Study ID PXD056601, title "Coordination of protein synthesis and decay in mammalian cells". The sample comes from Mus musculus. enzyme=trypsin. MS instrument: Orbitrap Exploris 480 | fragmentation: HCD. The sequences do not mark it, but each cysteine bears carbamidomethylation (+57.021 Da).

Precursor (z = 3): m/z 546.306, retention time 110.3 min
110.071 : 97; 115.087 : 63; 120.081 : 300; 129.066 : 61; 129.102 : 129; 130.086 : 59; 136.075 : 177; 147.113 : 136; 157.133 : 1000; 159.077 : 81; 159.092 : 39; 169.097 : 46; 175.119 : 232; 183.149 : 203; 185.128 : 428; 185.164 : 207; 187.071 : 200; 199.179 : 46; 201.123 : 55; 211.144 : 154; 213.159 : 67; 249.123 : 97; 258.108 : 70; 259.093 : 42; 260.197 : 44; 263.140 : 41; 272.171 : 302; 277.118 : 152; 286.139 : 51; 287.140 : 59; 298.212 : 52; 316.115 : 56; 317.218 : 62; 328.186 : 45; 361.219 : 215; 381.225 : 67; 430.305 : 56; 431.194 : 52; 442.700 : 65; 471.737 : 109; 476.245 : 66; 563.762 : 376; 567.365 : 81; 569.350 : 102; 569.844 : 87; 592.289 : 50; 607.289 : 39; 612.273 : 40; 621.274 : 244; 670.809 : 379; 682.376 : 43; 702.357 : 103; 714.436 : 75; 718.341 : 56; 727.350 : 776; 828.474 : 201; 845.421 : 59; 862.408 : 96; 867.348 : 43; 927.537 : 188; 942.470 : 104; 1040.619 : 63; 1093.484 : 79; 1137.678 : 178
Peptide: LAGEEPLVNFHLGLK - 0.99
Formula: C76H121N19O21; Calculated monoisotopic mass: 1635.8984 Da; Matched intensity: 37%; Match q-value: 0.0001; From protein: Telomere-associated protein RIF1 (Rif1, J7I1C3); Species: Mus musculus
Fragment annotation:
| m/z | ion |
|---|---|
| 157.133 | a2 |
| 185.128 | b2 |
| 120.081 | F immonium |
| 828.474 | y7 |
| 927.537 | y8 |
| 1137.678 | y10 |
| 147.113 | y1 |
| 129.102 | y1-H2O |
| 569.350 | y10^2 |
| 110.071 | H immonium |
| 567.365 | y5 |
| 714.436 | y6 |
| 258.108 | internal AGE |
| 1040.619 | y9 |
| 317.218 | y3 |
| 130.086 | y1-NH3 |
| 430.305 | y4 |
| 316.115 | internal GEE |
| 260.197 | y2 |